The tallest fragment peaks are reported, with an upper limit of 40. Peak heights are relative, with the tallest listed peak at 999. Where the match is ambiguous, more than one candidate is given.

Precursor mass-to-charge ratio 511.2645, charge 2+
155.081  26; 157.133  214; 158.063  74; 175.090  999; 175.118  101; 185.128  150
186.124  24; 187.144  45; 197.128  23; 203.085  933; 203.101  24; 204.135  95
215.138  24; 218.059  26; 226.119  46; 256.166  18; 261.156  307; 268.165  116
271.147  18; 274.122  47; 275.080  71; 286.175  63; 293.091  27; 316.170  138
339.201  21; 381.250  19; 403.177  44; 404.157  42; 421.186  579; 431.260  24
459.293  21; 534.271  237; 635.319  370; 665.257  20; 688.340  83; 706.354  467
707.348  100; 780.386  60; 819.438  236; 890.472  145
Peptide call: MALATLC[Carbamidomethyl]GGK
Probability correct: 0.99
Elemental formula: C42H76N12O13S2 | Theoretical neutral mass: 1020.5096 Da | Intensity explained: 90% | Bonds covered: 8 of 9 | Protein match: Dystrobrevin alpha (Dtna, Q9D2N4) | Residues whose order the peaks leave open: G9-K10
Peak assignments: 175.090: a2, 203.085: b2, 421.186: y4, 706.354: y7, 635.319: y6, 261.156: y3, 534.271: y5, 819.438: y8, 157.133: int AL-CO, 185.128: int AL, 890.472: y9, 316.170: b3, 268.165: int LAT-H2O, 204.135: y2, 688.340: y7-H2O, 275.080: int C[Carbamidomethyl]GG, 286.175: int LAT, 274.122: int LC[Carbamidomethyl], 187.144: int TL-CO, 403.177: y4-H2O, 404.157: y4-NH3, 218.059: int C[Carbamidomethyl]G, 186.124: y2-H2O, 215.138: int TL, 197.128: int TL-H2O, 256.166: int ALA

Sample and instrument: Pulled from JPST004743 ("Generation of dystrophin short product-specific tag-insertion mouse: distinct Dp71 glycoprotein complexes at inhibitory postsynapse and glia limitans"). Source organism: Mus musculus. Proteolytic enzyme: trypsin. Spectra were acquired by HCD fragmentation; the instrument was Q Exactive.